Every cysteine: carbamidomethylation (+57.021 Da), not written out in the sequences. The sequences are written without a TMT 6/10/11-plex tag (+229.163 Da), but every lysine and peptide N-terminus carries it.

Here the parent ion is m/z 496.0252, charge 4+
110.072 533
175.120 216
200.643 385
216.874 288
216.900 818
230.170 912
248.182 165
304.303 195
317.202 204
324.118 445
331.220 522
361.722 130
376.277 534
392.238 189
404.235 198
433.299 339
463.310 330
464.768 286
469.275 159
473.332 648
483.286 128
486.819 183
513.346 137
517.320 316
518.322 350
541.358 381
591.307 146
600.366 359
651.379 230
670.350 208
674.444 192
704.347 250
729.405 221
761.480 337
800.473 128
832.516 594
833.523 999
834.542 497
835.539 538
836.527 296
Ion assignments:
mz,ion
230.170,cleaved tag
376.277,y1
110.072,imm H
331.220,b1
541.358,b3
600.366,y3
463.310,y2
670.350,y10(2+)
392.238,y5-17(2+)
469.275,y6(2+)
591.307,b9(2+)
800.473,b6
Best match: TPLTSADEHSIHSK [near certain]
Modifications: only the fixed ones | Share of listed intensity explained: 31% | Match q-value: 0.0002 | Protein match: Centrosomal protein 170 (Cep170, A0A0G2K315) | Protein positions: 1106-1119 | Taxon: Rattus norvegicus | Order taken from the database: P2-L3, S5-A6, D7-E8, S10-I11

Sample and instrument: The specimen is from Rattus norvegicus. The proteins underwent trypsin digestion. The mass spectrometer used was Q Exactive HF, with HCD as the fragmentation method.